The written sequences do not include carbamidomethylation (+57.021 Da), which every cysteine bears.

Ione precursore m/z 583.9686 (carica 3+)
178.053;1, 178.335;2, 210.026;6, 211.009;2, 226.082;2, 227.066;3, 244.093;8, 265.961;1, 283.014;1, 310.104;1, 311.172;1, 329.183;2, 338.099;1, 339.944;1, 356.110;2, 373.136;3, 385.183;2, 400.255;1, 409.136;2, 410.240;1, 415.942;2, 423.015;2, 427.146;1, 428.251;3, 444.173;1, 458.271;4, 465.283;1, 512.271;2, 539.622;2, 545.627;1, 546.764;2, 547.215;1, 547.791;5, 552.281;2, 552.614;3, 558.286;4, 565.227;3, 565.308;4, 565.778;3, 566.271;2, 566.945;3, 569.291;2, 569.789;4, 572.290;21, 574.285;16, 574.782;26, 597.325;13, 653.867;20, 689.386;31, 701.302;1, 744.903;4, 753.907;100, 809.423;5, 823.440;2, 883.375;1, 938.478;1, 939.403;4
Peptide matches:
1) DQEALVAYLEEVKDK 90%
PTMs: none; Formula: C77H124N18O28; Theoretical neutral mass: 1748.8832 Da; Neutral mass: 1748.884 Da; Residues whose order the peaks leave open: Y8-K15
Peak identities: b2-H2O 226.082 | b2-NH3 227.066 | b2 244.093 | b3-NH3 356.110 | b3 373.136 | b4-NH3 427.146 | b4 444.173 | y8^2 512.271 | y14^3 545.627 | y9^2 547.791 | y10^2 597.325 | y11^2 653.867 | y12^2 689.386 | y13-H2O^2 744.903 | y13^2 753.907 | y14-NH3^2 809.423

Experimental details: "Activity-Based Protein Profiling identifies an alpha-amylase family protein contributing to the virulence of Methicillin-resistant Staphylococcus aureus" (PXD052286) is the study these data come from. Species sampled: Staphylococcus aureus. Recorded for this sample: strain: USA300 JE2; material: cells; medium: tryptic soy agar with 100 mM MgCl2; time: 24 h growth; extract: streptavidin enrichment of probe-labelled proteins. The protease used was trypsin. Tandem mass spectra were obtained on LTQ Orbitrap by means of CID fragmentation.